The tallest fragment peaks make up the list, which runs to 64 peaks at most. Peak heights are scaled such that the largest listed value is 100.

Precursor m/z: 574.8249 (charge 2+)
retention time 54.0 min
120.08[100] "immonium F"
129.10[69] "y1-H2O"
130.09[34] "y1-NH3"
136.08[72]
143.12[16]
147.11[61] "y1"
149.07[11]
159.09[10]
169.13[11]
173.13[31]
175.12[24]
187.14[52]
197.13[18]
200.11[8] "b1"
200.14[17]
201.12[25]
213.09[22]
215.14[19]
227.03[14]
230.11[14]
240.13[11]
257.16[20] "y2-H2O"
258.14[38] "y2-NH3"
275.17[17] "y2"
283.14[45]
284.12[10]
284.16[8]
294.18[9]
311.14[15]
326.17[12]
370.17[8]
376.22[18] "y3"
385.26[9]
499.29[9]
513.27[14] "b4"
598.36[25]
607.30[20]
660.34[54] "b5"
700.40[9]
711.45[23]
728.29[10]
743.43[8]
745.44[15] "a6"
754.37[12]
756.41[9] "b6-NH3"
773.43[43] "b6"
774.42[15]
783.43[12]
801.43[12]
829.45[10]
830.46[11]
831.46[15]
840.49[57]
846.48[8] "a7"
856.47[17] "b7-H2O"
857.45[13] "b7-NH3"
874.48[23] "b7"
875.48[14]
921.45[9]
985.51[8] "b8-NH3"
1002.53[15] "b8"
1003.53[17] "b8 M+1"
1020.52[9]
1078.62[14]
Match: (+43.01)-RLEAFLTQK - likely, 75%
Observed mass: 1147.635 Da

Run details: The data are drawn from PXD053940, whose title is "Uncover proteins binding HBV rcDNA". The origin of the sample is Homo sapiens. Conditions of this sample: strain: HepG2-NTCP-K7; material: cell extract; time: 5 min; extract: streptavidin bead pull-down, urea elution. Proteolysis: trypsin. Instrument: Orbitrap Exploris 480 (fragmentation by HCD).